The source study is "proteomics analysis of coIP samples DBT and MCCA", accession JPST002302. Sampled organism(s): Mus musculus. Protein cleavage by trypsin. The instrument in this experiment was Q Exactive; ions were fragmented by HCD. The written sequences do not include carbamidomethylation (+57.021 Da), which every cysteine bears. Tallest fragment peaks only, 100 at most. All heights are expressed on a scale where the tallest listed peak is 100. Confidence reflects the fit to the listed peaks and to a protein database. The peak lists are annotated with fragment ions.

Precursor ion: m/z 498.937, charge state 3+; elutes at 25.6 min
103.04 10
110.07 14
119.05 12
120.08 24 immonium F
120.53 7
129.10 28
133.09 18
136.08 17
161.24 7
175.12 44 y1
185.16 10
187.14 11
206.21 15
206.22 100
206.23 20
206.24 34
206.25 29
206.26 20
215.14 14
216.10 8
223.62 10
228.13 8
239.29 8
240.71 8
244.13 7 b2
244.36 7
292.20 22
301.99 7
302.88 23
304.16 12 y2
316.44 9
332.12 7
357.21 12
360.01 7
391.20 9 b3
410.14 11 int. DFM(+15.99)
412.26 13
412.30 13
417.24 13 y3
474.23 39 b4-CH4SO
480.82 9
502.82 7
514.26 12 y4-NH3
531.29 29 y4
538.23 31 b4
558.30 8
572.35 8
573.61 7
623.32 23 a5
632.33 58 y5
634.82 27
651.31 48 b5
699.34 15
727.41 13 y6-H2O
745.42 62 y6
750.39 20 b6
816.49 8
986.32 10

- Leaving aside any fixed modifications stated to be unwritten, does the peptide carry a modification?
  The answer is yes: oxidation on M4.

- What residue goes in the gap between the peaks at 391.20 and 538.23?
  The distance between the peaks is 147.03, which fits the residue mass of methionine (M) with oxidation, 147.04.

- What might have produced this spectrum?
  KDFM(+15.99)IVLTNLER
Certainty: 99%

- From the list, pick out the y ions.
  y1, y2, y3, y4, y5 and y6.

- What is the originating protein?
  Laminin subunit alpha-2 (Lama2, Q60675), residues 668 to 679.

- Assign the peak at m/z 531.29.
  For m/z 531.29, the assignment is y4: the last 4 residues (NLER), charge 1+.